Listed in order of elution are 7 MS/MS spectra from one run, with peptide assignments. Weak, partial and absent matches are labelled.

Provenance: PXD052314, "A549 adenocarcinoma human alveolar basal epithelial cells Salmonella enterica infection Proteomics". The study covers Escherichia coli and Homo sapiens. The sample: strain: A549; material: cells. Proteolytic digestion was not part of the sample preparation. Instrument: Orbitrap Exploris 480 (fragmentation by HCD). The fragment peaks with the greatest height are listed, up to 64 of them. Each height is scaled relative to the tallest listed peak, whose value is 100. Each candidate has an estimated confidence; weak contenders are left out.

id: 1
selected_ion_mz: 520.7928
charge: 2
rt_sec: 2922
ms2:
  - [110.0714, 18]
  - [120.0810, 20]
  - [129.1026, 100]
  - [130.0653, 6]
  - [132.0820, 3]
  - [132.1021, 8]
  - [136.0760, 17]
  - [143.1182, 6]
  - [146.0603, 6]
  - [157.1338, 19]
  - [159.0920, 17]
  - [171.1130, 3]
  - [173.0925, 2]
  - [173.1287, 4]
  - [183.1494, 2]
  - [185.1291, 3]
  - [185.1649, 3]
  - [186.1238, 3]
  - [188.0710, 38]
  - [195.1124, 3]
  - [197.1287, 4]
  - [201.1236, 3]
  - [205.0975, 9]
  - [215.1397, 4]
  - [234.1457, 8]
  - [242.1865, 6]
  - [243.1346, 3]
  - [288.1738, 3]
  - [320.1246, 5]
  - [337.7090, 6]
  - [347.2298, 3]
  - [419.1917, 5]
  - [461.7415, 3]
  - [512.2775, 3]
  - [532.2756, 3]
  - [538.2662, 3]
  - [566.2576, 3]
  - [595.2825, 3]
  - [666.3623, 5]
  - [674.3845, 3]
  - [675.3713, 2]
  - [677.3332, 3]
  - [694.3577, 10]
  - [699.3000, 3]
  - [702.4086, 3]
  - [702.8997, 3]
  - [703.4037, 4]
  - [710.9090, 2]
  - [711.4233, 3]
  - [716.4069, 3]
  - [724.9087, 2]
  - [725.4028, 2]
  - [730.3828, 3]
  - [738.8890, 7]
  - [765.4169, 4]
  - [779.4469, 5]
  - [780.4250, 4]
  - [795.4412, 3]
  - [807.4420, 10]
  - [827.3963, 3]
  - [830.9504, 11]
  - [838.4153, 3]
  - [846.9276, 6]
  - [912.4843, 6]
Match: KFGDFVLKS
ID confidence: 95%
Monoisotopic mass: 1039.5702 Da; From protein: Uridine 5'-monophosphate synthase (UMPS, P11172); Neutral mass: 1039.571 Da; Order not fixed by the main ion series: G3-V6, K8-S9
Fragment annotation:
* 120.08 = immonium F
* 807.44 = b7
* 694.36 = b6
* 234.15 = y2
* 912.48 = y8
* 779.45 = a7
* 666.36 = a6
* 765.42 = y7
* 215.14 = y4-NH3 2+
* 512.28 = precursor-NH3 2+
* 347.23 = y3
* 677.33 = b6-NH3

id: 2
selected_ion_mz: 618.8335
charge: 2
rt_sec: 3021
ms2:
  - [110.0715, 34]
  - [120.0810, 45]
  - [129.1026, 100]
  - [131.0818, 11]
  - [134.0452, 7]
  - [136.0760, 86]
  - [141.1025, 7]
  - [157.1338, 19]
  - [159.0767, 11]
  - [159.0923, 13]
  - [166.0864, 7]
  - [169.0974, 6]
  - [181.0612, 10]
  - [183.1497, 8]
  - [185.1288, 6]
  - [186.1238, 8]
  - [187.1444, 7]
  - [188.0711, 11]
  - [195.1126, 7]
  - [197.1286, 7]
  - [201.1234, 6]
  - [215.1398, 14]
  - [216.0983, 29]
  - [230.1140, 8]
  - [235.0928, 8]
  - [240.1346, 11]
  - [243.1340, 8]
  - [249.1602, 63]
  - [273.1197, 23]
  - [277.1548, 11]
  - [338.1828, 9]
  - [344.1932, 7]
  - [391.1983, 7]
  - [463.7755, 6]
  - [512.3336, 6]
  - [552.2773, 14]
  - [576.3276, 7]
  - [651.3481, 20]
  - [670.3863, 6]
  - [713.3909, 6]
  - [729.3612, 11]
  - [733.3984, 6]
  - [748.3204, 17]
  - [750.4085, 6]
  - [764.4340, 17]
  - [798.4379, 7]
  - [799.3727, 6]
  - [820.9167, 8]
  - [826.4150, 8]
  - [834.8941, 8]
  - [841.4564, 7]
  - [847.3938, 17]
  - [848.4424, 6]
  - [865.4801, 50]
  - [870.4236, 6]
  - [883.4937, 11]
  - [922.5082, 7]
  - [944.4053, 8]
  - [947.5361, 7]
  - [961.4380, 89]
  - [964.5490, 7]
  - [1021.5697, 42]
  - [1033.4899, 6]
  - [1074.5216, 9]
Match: SQGVTLVVDRY
ID confidence: 99%
Monoisotopic mass: 1235.6510 Da; From protein: Thymidylate kinase (DTYMK, P23919); Neutral mass: 1235.652 Da; Order not fixed by the main ion series: S1-Q2, V8-D9, R10-Y11
Fragment annotation:
* 136.08 = immonium Y
* 865.48 = y7
* 1021.57 = y9
* 216.10 = b2
* 273.12 = b3
* 651.35 = y5
* 764.43 = y6
* 552.28 = y4
* 338.18 = y2
* 964.55 = y8

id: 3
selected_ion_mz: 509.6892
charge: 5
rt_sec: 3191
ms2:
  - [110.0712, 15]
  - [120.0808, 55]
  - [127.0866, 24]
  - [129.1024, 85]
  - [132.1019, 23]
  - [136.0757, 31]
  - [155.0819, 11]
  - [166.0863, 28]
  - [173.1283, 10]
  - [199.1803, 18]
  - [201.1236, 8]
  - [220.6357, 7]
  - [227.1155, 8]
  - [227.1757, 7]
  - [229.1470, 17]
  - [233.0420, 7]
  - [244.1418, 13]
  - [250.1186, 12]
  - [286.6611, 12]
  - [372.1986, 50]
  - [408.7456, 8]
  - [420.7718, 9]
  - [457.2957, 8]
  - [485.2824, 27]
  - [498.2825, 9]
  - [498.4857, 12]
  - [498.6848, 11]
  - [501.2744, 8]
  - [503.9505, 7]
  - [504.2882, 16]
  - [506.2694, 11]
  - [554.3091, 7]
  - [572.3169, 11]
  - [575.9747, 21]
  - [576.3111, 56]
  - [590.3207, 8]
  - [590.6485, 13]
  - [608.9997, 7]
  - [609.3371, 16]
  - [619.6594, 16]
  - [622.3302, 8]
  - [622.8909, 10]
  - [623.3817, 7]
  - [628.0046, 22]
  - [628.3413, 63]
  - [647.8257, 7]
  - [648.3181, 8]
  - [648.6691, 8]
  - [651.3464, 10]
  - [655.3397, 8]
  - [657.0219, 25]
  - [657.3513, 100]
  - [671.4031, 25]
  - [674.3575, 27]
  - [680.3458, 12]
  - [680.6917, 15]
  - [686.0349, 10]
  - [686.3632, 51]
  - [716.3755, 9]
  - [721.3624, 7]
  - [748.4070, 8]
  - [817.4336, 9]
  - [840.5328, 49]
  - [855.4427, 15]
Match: GPNYTPGKKEDLYLKPIQRTIL
ID confidence: 60%
Neutral mass: 2543.410 Da
Fragment annotation:
* 840.53 = y7
* 136.08 = immonium Y
* 671.40 = y17 3+
* 127.09 = a2
* 132.10 = y1
* 498.49 = y21 5+ 13C
* 498.68 = y21 5+ 13C2
* 155.08 = b2
* 622.89 = y10 2+
* 498.28 = y21 5+
* 420.77 = y7 2+
* 227.18 = y2-H2O
Looks chimeric with: SRQLSSGVSEIRHTADRWRVSL, charge 5, m/z 508.87; its peaks: b2 244.14, b3 372.20, b4 485.28, b5 572.32, b7 716.38

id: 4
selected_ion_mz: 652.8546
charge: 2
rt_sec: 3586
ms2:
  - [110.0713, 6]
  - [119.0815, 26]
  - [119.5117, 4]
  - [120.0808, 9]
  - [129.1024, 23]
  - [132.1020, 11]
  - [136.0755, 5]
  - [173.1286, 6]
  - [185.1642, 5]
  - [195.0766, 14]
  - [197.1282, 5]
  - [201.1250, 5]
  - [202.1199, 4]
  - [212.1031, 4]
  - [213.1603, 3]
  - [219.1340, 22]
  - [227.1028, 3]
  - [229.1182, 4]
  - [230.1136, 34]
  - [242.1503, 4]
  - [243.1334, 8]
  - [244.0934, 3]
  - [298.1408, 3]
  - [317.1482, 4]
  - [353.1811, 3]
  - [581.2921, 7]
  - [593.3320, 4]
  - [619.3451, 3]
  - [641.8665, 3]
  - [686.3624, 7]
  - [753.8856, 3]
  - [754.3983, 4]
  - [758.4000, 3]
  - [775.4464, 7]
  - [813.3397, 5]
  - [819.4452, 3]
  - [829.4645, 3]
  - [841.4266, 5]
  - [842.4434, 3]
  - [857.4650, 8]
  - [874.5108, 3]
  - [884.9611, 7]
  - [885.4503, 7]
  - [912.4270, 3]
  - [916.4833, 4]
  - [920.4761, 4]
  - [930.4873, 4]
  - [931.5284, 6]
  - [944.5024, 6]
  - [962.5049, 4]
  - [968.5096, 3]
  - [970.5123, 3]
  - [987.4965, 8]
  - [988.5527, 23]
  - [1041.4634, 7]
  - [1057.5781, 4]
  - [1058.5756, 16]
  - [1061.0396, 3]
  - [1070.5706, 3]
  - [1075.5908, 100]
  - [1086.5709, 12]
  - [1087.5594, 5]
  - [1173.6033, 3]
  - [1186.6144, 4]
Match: TQSGGVRPFGVSL
ID confidence: 99%
Monoisotopic mass: 1303.6884 Da; From protein: Proteasome subunit alpha type-2 (PSMA2, P25787); Neutral mass: 1303.695 Da; Order not fixed by the main ion series: T1-Q2, P8-F9
Fragment annotation:
* 1075.59 = y11
* 230.11 = b2
* 988.55 = y10
* 219.13 = y2
* 1058.58 = a11
* 1086.57 = b11
* 132.10 = y1
* 120.08 = immonium F
* 987.50 = b10
* 775.45 = y7
* 686.36 = b7
* 931.53 = y9
* 201.13 = y2-H2O
* 1186.61 = y12-NH3
* 317.15 = b3
* 930.49 = b9
* 1057.58 = y11-H2O
* 202.12 = a2
* 212.10 = b2-H2O
* 619.35 = y6
* 874.51 = y8
* 1173.60 = b12

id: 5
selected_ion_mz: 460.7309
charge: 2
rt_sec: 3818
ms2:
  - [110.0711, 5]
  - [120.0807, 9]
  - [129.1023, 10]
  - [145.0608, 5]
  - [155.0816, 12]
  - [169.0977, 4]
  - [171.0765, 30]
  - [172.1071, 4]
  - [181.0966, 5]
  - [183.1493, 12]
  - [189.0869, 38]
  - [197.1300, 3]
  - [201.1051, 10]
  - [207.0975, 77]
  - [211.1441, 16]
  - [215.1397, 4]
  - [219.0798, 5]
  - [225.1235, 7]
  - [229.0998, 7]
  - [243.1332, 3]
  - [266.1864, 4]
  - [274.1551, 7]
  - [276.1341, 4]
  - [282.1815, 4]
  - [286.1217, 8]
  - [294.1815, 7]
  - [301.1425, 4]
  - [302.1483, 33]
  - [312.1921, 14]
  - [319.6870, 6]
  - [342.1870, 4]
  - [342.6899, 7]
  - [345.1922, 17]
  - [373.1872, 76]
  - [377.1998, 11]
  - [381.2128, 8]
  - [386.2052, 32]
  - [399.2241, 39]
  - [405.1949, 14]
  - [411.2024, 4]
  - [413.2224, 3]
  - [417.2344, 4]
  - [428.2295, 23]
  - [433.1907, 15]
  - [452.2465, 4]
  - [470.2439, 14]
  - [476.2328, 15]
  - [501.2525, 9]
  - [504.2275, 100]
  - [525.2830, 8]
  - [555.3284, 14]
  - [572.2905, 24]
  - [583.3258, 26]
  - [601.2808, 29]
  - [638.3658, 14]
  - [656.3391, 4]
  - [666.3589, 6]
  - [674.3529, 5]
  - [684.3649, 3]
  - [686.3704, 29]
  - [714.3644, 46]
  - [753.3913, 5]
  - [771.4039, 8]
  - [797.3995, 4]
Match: MPGFAPLTS
ID confidence: 90%
Monoisotopic mass: 919.4473 Da; Neutral mass: 919.447 Da; Order not fixed by the main ion series: M1-P2, T8-S9
Fragment annotation:
* 504.23 = b5
* 207.10 = y2
* 373.19 = internal PGFA
* 714.36 = b7
* 399.22 = y4-H2O
* 189.09 = y2-H2O
* 302.15 = internal PGF
* 686.37 = a7
* 601.28 = b6
* 583.33 = internal PGFAPL
* 211.14 = internal PL
* 476.23 = a5
* 433.19 = b4
* 312.19 = internal PLT
* 405.19 = a4
* 183.15 = internal PL-CO
* 155.08 = internal PG
* 201.11 = a2
* 120.08 = immonium F
* 771.40 = y8-H2O
* 286.12 = b3
* 294.18 = internal PLT-H2O
* 229.10 = b2
* 674.35 = y7-H2O
* 282.18 = internal APL
* 215.14 = internal LT
* 797.40 = b8-H2O
* 417.23 = y4
* 276.13 = internal GFA
* 169.10 = internal AP
* 197.13 = internal LT-H2O

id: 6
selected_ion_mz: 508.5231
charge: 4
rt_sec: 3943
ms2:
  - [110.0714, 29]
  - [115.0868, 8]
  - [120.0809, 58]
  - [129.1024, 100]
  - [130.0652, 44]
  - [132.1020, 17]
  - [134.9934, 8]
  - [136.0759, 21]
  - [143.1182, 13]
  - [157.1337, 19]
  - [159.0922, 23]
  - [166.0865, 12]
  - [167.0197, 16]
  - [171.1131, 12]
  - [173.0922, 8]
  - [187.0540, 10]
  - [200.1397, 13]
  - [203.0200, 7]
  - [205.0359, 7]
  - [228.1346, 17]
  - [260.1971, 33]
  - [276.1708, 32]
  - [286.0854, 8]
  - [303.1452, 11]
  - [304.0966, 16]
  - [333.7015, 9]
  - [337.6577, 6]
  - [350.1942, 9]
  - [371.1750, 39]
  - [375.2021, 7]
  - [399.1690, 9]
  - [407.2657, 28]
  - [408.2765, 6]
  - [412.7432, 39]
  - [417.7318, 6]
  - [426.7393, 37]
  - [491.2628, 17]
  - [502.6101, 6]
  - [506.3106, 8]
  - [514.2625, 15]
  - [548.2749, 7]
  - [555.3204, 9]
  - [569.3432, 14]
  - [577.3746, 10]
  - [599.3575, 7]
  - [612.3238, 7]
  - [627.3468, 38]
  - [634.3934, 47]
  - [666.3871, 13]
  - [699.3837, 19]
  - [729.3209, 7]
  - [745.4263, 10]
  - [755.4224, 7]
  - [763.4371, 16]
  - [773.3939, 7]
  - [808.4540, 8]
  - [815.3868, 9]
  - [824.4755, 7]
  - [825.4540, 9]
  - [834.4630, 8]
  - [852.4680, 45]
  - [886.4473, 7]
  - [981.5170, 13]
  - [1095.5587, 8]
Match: ECAIPGKKGTPWEGGLFKL
ID confidence: 90%
Monoisotopic mass: 2030.0659 Da; From protein: SUMO-conjugating enzyme UBC9 (UBE2I, P63279); Neutral mass: 2030.063 Da; Order not fixed by the main ion series: E1-A3, I4-W12, G15-L16
Fragment annotation:
* 120.08 = immonium F
* 634.39 = y6
* 260.20 = y2
* 407.27 = y3
* 159.09 = immonium W
* 228.13 = internal GGL
* 132.10 = y1
* 304.10 = b3
* 763.44 = y7
* 569.34 = internal PGKKGT
* 745.43 = y7-H2O
* 577.37 = y5
* 399.17 = b4-H2O
* 286.09 = b3-H2O
* 886.45 = b17 2+
* 375.20 = internal GGLF

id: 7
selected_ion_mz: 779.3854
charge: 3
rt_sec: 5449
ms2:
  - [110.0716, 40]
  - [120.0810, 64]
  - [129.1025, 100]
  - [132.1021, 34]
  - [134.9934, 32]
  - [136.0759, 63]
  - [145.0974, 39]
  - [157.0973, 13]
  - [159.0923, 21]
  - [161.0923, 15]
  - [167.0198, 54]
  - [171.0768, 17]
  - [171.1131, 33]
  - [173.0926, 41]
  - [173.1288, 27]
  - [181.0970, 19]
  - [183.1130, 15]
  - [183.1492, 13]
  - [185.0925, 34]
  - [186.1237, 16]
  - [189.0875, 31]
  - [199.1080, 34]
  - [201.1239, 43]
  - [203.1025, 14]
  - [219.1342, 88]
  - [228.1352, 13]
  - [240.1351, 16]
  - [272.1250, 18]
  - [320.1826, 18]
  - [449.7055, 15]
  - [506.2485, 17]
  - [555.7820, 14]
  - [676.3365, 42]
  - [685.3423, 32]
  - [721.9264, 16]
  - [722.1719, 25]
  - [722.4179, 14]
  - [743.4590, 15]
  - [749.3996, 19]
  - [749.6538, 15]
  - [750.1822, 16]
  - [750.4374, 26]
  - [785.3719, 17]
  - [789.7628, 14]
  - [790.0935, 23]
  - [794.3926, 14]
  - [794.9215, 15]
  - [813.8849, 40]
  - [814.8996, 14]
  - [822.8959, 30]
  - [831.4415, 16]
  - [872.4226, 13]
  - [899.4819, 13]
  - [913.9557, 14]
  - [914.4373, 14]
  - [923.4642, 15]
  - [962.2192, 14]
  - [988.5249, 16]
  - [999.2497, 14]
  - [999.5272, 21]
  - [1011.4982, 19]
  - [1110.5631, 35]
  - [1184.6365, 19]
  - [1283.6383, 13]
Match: PTYGDLNHLVSATMSGVTTCLR
ID confidence: 80%
Neutral mass: 2335.134 Da
Fragment annotation:
* 136.08 = immonium Y
* 676.34 = b13-H2O 2+
* 110.07 = immonium H
* 813.88 = b16-H2O 2+
* 1110.56 = b10
* 199.11 = b2
* 171.11 = a2
* 685.34 = b13 2+
* 822.90 = b16 2+
* 181.10 = b2-H2O
* 1011.50 = b9
* 749.40 = y7
* 506.25 = b9 2+
* 785.37 = b15-H2O 2+
* 449.71 = b8 2+
* 555.78 = b10 2+
* 794.39 = b15 2+
* 914.44 = b18-NH3 2+
* 913.96 = b18-H2O 2+
* 872.42 = b17 2+